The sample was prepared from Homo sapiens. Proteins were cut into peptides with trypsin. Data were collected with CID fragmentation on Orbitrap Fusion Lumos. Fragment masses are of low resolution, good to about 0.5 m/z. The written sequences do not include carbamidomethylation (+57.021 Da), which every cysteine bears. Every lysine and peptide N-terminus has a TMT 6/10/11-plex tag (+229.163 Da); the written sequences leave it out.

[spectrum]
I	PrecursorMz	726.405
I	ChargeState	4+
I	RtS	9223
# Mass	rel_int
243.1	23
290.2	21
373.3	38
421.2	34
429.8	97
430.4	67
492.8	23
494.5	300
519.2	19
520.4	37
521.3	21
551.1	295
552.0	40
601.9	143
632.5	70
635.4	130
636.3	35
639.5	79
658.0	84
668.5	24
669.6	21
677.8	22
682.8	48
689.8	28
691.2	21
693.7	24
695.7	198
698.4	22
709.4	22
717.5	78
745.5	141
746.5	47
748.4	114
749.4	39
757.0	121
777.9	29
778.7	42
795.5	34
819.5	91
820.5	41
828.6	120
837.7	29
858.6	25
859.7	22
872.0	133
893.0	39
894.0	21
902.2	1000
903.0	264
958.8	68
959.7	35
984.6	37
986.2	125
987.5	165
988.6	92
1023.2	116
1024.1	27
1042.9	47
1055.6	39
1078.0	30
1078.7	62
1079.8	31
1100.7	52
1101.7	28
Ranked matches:
#1 ALFALLEIPKGDDELAIDVMDR (prob. 0.99)
Mods: only the fixed ones
Formula: C125[13C]8H218N28[15N]2O39S
Calculated mass: 2901.5927 Da
Explained intensity: 57%
Protein's organism: Homo sapiens
Order not fixed by the main ion series: A1-A4, P9-E14, D21-R22
Annotation:
mz,ion
290.2,y(2)
421.2,y(3)
520.4,y(4)
635.4,y(5)
748.4,y(6)
819.5,y(7)
902.2,y(14)^2+
601.9,y(14)^3+
958.8,y(15)^2+
1023.2,y(16)^2+
632.5,b(4)
745.5,b(5)
858.6,b(6)
429.8,b(6)^2+
494.5,b(7)^2+
1100.7,b(8)
551.1,b(8)^2+
986.2,b(14)^2+
636.3,y(5) isotope
746.5,b(5) isotope
749.4,y(6) isotope
820.5,y(7) isotope
1101.7,b(8) isotope